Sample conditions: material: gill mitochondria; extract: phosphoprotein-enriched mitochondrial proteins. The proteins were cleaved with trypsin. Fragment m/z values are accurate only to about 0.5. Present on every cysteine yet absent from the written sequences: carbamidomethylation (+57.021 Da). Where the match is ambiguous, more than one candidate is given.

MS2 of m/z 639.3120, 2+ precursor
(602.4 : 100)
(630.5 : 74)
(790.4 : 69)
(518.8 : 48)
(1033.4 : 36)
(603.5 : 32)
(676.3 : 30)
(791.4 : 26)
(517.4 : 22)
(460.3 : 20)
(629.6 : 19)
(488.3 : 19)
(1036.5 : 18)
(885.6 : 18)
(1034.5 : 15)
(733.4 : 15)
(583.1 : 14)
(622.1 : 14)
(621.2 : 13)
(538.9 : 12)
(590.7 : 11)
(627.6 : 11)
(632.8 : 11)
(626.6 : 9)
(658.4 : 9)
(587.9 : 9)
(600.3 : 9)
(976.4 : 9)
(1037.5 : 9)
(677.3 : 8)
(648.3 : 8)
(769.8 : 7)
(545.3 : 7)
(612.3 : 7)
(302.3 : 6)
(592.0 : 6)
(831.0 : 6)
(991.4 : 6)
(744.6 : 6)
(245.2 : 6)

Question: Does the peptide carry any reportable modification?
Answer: No modifications to list.

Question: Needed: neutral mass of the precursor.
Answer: 1276.609 Da, i.e. (m/z − 1.00728) × 2.

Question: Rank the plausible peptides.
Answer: LMGWGMPQTTR, 0.99

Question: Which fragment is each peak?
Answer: {"245.2": "b2", "302.3": "b3", "460.3": "a4", "488.3": "b4 or y4-NH3", "545.3": "b5", "583.1": "y10++", "602.4": "y5", "603.5": "y5 M+1", "630.5": "prec-H2O++", "648.3": "a6", "658.4": "b6-H2O", "676.3": "b6", "677.3": "b6 M+1", "733.4": "y6", "790.4": "y7", "791.4": "y7 M+1", "976.4": "y8", "1033.4": "y9", "1034.5": "y9 M+1"}